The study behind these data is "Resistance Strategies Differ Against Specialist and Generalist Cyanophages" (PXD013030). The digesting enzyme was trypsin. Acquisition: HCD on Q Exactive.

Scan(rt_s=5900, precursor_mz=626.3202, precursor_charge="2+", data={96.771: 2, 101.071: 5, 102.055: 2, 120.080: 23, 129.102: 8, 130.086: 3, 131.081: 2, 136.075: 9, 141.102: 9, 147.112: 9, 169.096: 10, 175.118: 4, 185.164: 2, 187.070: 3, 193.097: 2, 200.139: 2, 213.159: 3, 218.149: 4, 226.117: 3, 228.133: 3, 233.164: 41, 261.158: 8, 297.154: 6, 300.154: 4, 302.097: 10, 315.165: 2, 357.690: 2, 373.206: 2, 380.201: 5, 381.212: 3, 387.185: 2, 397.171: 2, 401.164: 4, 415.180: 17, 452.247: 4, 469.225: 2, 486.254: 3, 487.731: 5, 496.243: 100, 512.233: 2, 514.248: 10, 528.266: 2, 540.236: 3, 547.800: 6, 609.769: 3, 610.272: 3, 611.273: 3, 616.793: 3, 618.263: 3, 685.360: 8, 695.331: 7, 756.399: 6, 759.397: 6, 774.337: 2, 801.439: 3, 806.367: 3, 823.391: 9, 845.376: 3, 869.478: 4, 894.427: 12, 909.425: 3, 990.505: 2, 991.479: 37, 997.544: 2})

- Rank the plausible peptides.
  FIPAQNEAYAK - firm

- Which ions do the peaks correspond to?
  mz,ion
101.071,imm Q
102.055,imm E
120.080,imm F
129.102,y(1)-H2O
130.086,y(1)-NH3
136.075,imm Y
141.102,internal-PA-CO
147.112,y(1)
169.096,internal-PA
200.139,y(2)-H2O
218.149,y(2)
233.164,a(2)
261.158,b(2)
297.154,internal-PAQ
381.212,y(3)
452.247,y(4)
487.731,y(9)-NH3 2+
496.243,y(9) 2+
540.236,internal-PAQNE
611.273,internal-PAQNEA
695.331,y(6)
806.367,y(7)-NH3
823.391,y(7)
894.427,y(8)
991.479,y(9)

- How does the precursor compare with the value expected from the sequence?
  -2.9 ppm, based on a calculated m/z of 626.3220.

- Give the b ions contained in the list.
  b2.

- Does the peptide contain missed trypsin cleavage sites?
  There are none.

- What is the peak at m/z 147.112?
  The annotation at m/z 147.112 is y(1), which stands for the last residue (K), charge 1+.